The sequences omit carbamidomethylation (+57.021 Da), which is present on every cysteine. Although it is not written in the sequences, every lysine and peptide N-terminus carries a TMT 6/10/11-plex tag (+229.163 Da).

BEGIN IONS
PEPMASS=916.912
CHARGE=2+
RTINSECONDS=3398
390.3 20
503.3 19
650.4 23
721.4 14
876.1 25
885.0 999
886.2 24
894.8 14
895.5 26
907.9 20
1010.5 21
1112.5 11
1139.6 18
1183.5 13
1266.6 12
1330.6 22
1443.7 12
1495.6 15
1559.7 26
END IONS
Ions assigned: 1112.5 -> y9; 1183.5 -> y10 +A; 1330.6 -> y11 +F; 390.3 -> b1 +C; 503.3 -> b2 +I; 650.4 -> b3 +F; 721.4 -> b4 +A; 1010.5 -> b6 +CE; 1139.6 -> b7 +E; 1559.7 -> b11
Peptide: CIFACEEM(+15.99)SGEVR
Confidence: 90%
PTMs: oxidation on M8; Calculated monoisotopic mass: 1831.8106 Da; Matched intensity: 14%; Backbone bonds with an ion: 7 of 12; Protein match: Inhibitor of nuclear factor kappa-B kinase subunit alpha (CHUK, O15111); Organism: Homo sapiens; Precursor neutral mass: 1831.809 Da

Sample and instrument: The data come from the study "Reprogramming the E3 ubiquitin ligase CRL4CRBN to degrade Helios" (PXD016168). Organism: Homo sapiens. Experimental condition: run type: fraction series; strain: Jurkat; material: cells; health: T-cell acute lymphoblastic leukemia cell line; time: 4 hours; tmt channels: vehicle (DMSO) x3, ALV1 1 µM, ALV2 1 µM; fraction: 9. Proteins were digested with trypsin. Recorded with CID fragmentation (instrument: Orbitrap Fusion Lumos). Fragments were measured at unit resolution, so match them within 0.5 m/z.